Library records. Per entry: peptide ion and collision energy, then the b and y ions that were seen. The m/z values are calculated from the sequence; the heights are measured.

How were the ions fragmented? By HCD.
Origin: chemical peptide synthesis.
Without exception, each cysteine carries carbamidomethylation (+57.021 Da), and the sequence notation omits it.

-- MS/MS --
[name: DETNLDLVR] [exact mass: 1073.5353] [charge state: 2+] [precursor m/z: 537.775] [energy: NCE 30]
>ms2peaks
- 175.119 (298) = y1,
- 245.077 (639) = b2,
- 274.187 (174) = y2,
- 346.124 (119) = b3,
- 387.271 (377) = y3,
- 415.740 (46) = y7(2+),
- 460.167 (39) = b4,
- 502.298 (764) = y4,
- 573.251 (60) = b5,
- 615.382 (564) = y5,
- 729.425 (718) = y6,
- 830.473 (1000) = y7

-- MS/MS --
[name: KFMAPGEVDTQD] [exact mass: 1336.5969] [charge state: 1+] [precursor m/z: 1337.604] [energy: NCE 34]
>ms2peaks
- 262.103 (50) = y2,
- 276.171 (23) = b2,
- 363.151 (45) = y3,
- 407.211 (34) = b3,
- 478.178 (23) = y4,
- 478.248 (258) = b4,
- 575.301 (45) = b5,
- 577.246 (37) = y5,
- 632.323 (30) = b6,
- 761.365 (175) = b7,
- 763.310 (18) = y7,
- 860.363 (1000) = y8,
- 931.400 (155) = y9,
- 975.460 (178) = b9,
- 1062.441 (17) = y10,
- 1076.508 (46) = b10,
- 1204.567 (55) = b11

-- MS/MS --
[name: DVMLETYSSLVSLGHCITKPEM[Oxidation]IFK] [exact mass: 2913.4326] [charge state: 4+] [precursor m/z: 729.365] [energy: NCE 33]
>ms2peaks
- 147.113 (162) = y1,
- 215.103 (1000) = b2,
- 346.143 (498) = b3,
- 459.227 (146) = b4,
- 554.301 (64) = y4,
- 688.360 (91) = y18(3+),
- 710.360 (144) = y11(2+),
- 738.871 (302) = y12(2+),
- 776.397 (92) = y20(3+),
- 780.396 (371) = y6,
- 795.413 (207) = y13(2+),
- 838.929 (853) = y14(2+),
- 888.463 (718) = y15(2+),
- 908.491 (115) = y7,
- 945.005 (323) = y16(2+),
- 988.521 (416) = y17(2+),
- 1032.037 (738) = y18(2+),
- 1113.568 (237) = y19(2+),
- 1164.092 (290) = y20(2+),
- 1228.614 (243) = y21(2+),
- 1282.653 (95) = y10

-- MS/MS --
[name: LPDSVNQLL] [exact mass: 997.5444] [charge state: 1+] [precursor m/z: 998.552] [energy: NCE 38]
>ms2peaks
- 132.102 (124) = y1,
- 211.144 (404) = b2,
- 245.186 (62) = y2,
- 326.171 (677) = b3,
- 413.203 (1000) = b4,
- 512.271 (291) = b5,
- 626.314 (464) = b6,
- 754.373 (240) = b7,
- 867.457 (23) = b8,
- 885.468 (19) = y8

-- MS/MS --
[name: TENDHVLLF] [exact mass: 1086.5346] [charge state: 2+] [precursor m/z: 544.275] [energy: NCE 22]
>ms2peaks
- 166.086 (765) = y1,
- 231.098 (146) = b2,
- 279.170 (413) = y2,
- 345.140 (9) = b3,
- 348.651 (17) = b6(2+),
- 392.254 (17) = y3,
- 405.193 (154) = b7(2+),
- 460.167 (6) = b4,
- 461.735 (364) = b8(2+),
- 491.323 (8) = y4,
- 597.226 (34) = b5,
- 628.382 (6) = y5,
- 696.295 (130) = b6,
- 743.409 (17) = y6,
- 809.379 (807) = b7,
- 857.452 (191) = y7,
- 922.463 (1000) = b8,
- 986.494 (14) = y8